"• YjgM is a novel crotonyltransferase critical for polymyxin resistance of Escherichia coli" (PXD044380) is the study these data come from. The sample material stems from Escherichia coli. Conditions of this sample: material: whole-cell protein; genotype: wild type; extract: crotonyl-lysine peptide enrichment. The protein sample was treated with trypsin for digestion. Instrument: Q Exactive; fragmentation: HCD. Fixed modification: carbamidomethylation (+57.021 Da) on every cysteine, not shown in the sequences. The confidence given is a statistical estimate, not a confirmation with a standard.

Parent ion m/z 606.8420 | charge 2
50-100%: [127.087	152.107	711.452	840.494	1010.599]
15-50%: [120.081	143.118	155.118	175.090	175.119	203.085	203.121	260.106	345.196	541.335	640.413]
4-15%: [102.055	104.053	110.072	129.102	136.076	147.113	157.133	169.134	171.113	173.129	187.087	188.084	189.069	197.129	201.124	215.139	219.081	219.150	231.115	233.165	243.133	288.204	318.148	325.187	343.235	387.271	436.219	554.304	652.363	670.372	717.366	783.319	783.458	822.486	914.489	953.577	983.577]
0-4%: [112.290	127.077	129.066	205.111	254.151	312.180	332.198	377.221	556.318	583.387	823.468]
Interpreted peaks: y1 (175.119), y2 (288.204), y3 (387.271), y4 (583.387), y5 (640.413), y6 (711.452), y7 (840.494), y8 (953.577), y9 (1010.599), b2 (203.085), b3 (260.106), y7-H2O (822.486), y7-NH3 (823.468), a2 (175.090), int. AG (129.066), int. GI-CO (143.118), int. GI (171.113), int. MG (189.069), int. IE-CO (215.139), int. IE (243.133), int. GK[+68.0262] (254.151), int. AGK[+68.0262] (325.187), immonium E (102.055), immonium M (104.053)
Call: AMGIEAGK[+68.0262]VLR (confident, 99%)
Calculated mass: 1211.6696 Da; Error: -0.1 ppm; Intensity explained: 57%; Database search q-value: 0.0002; Neutral mass: 1211.669 Da